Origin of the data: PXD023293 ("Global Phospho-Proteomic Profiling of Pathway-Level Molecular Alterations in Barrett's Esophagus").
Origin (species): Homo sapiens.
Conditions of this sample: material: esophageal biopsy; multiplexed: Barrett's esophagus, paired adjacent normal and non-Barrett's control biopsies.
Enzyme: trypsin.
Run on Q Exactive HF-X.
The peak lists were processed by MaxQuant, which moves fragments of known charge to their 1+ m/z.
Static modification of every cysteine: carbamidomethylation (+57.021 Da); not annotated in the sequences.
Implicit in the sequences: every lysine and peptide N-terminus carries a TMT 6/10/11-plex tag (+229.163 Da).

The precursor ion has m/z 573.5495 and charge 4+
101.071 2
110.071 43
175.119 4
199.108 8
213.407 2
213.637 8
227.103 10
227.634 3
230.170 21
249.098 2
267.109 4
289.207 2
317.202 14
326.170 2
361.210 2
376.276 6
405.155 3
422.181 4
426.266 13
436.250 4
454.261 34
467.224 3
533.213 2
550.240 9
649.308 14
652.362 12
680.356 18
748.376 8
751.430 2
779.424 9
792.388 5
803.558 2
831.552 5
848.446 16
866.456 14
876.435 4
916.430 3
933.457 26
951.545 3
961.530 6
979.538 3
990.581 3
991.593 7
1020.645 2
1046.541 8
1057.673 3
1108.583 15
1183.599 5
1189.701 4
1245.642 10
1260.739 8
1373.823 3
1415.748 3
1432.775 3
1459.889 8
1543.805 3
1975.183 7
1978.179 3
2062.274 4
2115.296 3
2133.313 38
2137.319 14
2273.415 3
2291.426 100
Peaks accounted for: 175.119: y1 | 422.181: y3 | 550.240: y4 | 649.308: y5 | 748.376: y6 | 876.435: y7 | 933.457: y8 | 1046.541: y9 | 1183.599: y10 | 317.202: b1 | 454.261: b2 | 227.634: b2^2 | 680.356: b4 | 779.424: b5 | 866.456: b6 | 979.538: b7 | 1108.583: b8 | 1245.642: b9 | 1415.748: b11 | 1543.805: b12 | 405.155: y3-17 | 533.213: y4-17 | 267.109: y4-17^2 | 916.430: y8-17 | 436.250: b2-18 | 848.446: b6-18 | 961.530: b7-18 | 289.207: a1 | 426.266: a2 | 652.362: a4 | 751.430: a5 | 951.545: a7 | 199.108: int PE-28 | 227.103: int PE | 326.170: int PEV | 467.224: int SIEH | 101.071: Q immonium | 110.071: H immonium | 230.170: cleaved tag
Interpretation: SHPEVSIEHLGQVVQCSR (prob. 0.99)
Formula: C94[13C]4H160N29[15N]O31S
Calculated mass: 2290.1691 Da
From protein: Mucin-5AC (MUC5AC, P98088)
Neutral mass: 2290.169 Da